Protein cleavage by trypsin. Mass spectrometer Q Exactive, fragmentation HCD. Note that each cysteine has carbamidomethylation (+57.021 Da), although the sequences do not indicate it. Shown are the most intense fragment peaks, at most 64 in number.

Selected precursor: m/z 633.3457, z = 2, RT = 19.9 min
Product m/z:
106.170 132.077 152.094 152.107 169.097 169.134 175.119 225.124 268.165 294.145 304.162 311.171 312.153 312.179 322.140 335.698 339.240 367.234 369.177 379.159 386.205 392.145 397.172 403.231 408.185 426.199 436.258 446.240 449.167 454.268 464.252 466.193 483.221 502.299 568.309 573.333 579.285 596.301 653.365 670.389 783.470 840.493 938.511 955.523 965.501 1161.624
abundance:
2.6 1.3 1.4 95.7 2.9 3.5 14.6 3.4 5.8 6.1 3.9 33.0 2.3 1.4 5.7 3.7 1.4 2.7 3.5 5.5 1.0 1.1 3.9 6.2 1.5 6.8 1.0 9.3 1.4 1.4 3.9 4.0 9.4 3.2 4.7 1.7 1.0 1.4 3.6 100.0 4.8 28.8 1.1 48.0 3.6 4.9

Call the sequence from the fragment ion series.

The uncharged mass of the precursor at m/z 633.3457 (2+) is 1264.677 Da.

y-ion series, C-terminus onward, starting at 19.018 (water plus a proton):
y1 175.119: +156.101 = R
y2 304.162: +129.043 = E
y3 403.231: +99.069 = V
y4 502.299: +99.068 = V
y5 573.333: +71.034 = A
y6 670.389: +97.056 = P
y7 783.470: +113.081 = L/I
y8 840.493: +57.023 = G
y9 955.523: +115.030 = D
From: last y ion; to: whole peptide (MH+); difference: 310.16 = residues not identified by this step

Here is the b series, read from the N-terminus and starting from a proton (1.007):
b(n) 311.171: +310.164 = residues not identified by this step
b(n) 426.199: +115.028 = D
b(n) 483.221: +57.022 = G
b(n) 596.301: +113.080 = L/I

Combined: {310.164}DGLPAVVER. These steps give only the mass of each gap. Mass does not tell L from I, so L stands for either.

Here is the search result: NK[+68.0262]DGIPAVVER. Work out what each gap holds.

310.164 Da is NK[+68.0262], whose residues add up to 310.164.
Total: 1264.678 Da calculated, 1264.677 Da from the precursor.

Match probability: 99%
Fragment ions: y1 = 175.12; y2 = 304.16; y3 = 403.23; y4 = 502.30; y5 = 573.33; y6 = 670.39; y6²⁺ = 335.70; y7 = 783.47; y8 = 840.49; y9 = 955.52; b2 = 311.17; b3 = 426.20; b4 = 483.22; b5 = 596.30; y3-NH3 = 386.21; y6-NH3 = 653.37; b2-NH3 = 294.15; b3-H2O = 408.19; b4-NH3 = 466.19; a5 = 568.31; int. PA = 169.10; int. GIP = 268.17; int. K[+68.0262]D = 312.15; int. PAVV = 367.23; int. K[+68.0262]DG = 369.18